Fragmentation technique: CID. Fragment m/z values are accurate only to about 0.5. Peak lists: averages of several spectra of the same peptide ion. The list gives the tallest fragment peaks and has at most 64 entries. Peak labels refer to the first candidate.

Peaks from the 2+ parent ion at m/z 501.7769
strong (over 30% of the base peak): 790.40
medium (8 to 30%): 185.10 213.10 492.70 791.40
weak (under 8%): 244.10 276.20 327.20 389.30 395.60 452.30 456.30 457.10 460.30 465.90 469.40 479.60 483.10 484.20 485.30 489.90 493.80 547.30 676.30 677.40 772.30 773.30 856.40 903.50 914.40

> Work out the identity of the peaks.
a2 at 185.10, b2 at 213.10, y2 at 276.20, b3 at 327.20, y3 at 389.30, y7 2+ at 395.60, y8 2+ at 452.30, b4 at 456.30, y4 at 460.30, parent-H2O 2+ at 492.70, y5 at 547.30, y6 at 676.30, y6 iso1 at 677.40, y7-H2O at 772.30, y7-NH3 at 773.30, y7 at 790.40, y7 iso1 at 791.40, b8 at 856.40, y8 at 903.50

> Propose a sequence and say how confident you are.
VINESALEK (0.99)

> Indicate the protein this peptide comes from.
Ribose-phosphate pyrophosphokinase 2 (SPCC1620.06c, O94413), residues 263 to 271.

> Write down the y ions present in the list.
y2, y3, y4, y5, y6, y7 and y8.

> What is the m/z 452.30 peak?
Ion: y8 2+. m/z: 452.30. Corresponds to the last 8 residues (INESALEK), charge 2+.

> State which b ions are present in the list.
b2, b3, b4 and b8.